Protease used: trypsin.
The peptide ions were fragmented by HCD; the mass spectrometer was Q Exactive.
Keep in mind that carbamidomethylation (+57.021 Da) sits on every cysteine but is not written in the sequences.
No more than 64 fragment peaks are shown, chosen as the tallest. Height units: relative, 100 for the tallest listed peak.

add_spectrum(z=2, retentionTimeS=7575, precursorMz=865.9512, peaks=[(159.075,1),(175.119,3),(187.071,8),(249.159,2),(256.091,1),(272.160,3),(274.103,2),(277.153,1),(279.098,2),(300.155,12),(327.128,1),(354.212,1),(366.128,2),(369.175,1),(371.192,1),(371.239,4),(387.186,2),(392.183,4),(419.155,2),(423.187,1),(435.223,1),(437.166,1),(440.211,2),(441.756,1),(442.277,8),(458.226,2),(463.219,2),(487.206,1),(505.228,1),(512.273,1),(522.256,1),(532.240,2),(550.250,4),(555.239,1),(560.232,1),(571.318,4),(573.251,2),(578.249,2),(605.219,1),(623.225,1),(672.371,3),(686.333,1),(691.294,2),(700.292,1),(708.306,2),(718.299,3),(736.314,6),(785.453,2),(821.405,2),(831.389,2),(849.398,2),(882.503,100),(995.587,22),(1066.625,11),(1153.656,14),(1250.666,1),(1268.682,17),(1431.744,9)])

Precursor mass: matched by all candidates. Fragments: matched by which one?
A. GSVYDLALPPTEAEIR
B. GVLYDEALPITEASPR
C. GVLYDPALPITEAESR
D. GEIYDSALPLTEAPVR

D
b and y ions matched to peaks: 1 for A, 1 for B, 1 for C and 19 for D.

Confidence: 99%
Peak labels: 159.075 a(2); 175.119 y(1); 187.071 b(2); 249.159 internal IY-CO; 256.091 internal DSA-H2O; 272.160 a(3); 274.103 internal DSA; 277.153 internal IY; 279.098 internal YD; 300.155 b(3); 354.212 y(3)-NH3; 366.128 internal YDS; 371.239 y(3); 387.186 internal DSAL; 392.183 internal IYD; 435.223 a(4); 437.166 internal YDSA; 441.756 y(8)(2+); 442.277 y(4); 463.219 b(4); 512.273 internal PLTEA; 550.250 a(5); 560.232 b(5)-H2O; 571.318 y(5); 578.249 b(5); 672.371 y(6); 718.299 b(7)-H2O; 736.314 b(7); 785.453 y(7); 821.405 a(8); 831.389 b(8)-H2O; 849.398 b(8); 882.503 y(8); 995.587 y(9); 1066.625 y(10); 1153.656 y(11); 1250.666 y(12)-H2O; 1268.682 y(12); 1431.744 y(13)